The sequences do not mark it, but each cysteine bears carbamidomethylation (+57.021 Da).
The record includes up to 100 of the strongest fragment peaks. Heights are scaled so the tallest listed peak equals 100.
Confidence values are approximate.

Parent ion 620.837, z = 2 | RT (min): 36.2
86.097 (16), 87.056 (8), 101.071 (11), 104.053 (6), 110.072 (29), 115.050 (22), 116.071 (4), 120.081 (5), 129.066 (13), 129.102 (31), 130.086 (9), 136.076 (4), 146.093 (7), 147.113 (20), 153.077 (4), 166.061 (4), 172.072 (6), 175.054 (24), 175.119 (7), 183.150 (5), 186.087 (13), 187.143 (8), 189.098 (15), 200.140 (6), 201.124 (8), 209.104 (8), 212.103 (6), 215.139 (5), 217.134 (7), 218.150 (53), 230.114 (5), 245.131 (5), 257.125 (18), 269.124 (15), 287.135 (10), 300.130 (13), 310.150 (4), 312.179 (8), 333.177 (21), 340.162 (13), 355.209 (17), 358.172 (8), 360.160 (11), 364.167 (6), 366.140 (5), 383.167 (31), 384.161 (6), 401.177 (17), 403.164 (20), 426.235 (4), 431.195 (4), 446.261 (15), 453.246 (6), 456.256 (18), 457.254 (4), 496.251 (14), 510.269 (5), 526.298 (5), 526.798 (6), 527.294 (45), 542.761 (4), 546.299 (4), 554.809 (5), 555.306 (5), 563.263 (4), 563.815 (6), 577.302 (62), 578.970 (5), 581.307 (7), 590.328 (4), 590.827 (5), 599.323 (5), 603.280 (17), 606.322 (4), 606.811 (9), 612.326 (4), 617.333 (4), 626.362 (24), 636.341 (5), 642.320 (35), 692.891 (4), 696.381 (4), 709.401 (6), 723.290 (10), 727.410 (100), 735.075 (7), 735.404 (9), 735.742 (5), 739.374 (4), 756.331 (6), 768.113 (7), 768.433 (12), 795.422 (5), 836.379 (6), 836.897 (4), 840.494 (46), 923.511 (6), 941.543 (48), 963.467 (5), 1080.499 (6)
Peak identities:
147.113 → y1
218.150 → y2
355.209 → y3
456.256 → y4
527.294 → y5
626.362 → y6
727.410 → y7
840.494 → y8
941.543 → y9
563.815 → y11++
115.050 → b1
172.072 → b2
300.130 → b3
401.177 → b4
129.102 → y1-H2O
130.086 → y1-NH3
200.140 → y2-H2O
201.124 → y2-NH3
510.269 → y5-NH3
709.401 → y7-H2O
526.298 → y10-H2O++
554.809 → y11-H2O++
555.306 → y11-NH3++
383.167 → b4-H2O
496.251 → b5-H2O
87.056 → a1
612.326 → prec-NH3++
186.087 → internal GQ
187.143 → internal TI-CO
209.104 → internal HA
212.103 → internal QT-H2O
215.139 → internal TI
230.114 → internal QT
269.124 → internal GQT-H2O
287.135 → internal GQT
310.150 → internal ATH
86.097 → immonium L/I
101.071 → immonium Q
110.072 → immonium H
526.798 → y10-H2O++ isotope
Best candidate: (carb)-AGQTITVATHAK
Certainty: 99%
Matched intensity: 57% | Protein match: Nuclear factor related to kappa-B-binding protein (NFRKB, Q6P4R8) | Organism: Homo sapiens | Neutral mass: 1239.659 Da | Order not shown by the fragments: none

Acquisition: Source organism: Homo sapiens. His10-SUMO-2 conjugates purified in one step under denaturing conditions, digested, and analysed by label-free LC-MS/MS on a Q Exactive. Conditions of this sample: strain: U2OS; treatment: untreated; time: 0 h; extract: His10-SUMO-2 conjugate purification (denaturing). The digestion used trypsin. Spectra were acquired by HCD fragmentation.